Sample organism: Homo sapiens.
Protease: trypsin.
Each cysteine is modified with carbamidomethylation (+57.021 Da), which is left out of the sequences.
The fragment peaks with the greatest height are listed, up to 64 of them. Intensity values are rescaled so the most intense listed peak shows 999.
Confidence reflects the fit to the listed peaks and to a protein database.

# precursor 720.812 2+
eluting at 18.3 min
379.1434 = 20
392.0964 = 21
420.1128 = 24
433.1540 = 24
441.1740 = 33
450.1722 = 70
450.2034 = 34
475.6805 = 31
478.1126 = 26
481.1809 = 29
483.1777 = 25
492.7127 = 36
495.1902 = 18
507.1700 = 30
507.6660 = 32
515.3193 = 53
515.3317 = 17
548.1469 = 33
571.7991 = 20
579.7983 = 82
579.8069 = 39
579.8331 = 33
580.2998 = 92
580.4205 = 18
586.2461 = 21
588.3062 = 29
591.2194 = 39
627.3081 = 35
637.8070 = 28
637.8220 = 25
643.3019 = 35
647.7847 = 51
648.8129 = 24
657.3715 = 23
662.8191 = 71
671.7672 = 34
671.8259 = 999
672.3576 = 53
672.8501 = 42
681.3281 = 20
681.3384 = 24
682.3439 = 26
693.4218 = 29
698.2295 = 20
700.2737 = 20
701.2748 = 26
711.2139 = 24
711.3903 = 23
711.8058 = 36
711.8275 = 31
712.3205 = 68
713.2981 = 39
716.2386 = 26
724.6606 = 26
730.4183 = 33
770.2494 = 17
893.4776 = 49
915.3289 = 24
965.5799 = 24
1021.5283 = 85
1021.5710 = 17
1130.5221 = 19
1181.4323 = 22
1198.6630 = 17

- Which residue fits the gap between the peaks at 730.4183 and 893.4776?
  Gap 163.0593: tyrosine (Y), residue mass 163.0633.

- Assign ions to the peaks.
  515.3193 y(5) | 730.4183 y(7) | 893.4776 y(8) | 1021.5283 y(10) | 579.7983 y(11)^2 | 548.1469 b(5) | 711.2139 b(6) | 507.1700 b(9)^2 | 1181.4323 b(11) | 591.2194 b(11)^2 | 379.1434 b(4)-98 | 450.1722 b(5)-98 | 700.2737 b(7)-98 | 392.0964 a(3) | 671.8259 parent-98^2 | 711.8058 parent-18^2 | 580.2998 y(11)^2 13C

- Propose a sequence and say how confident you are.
  S(+79.97)DHGAYSQSPAIK (99%)

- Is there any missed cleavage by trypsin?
  No missed cleavages.

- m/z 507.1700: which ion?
  m/z 507.1700 represents b(9)^2, namely the first 9 residues (SDHGAYSQS), charge 2+.

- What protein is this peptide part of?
  DDB1- and CUL4-associated factor 1 (DCAF1, Q9Y4B6), residues 979 to 991.

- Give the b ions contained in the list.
  b5, b6, b9 and b11.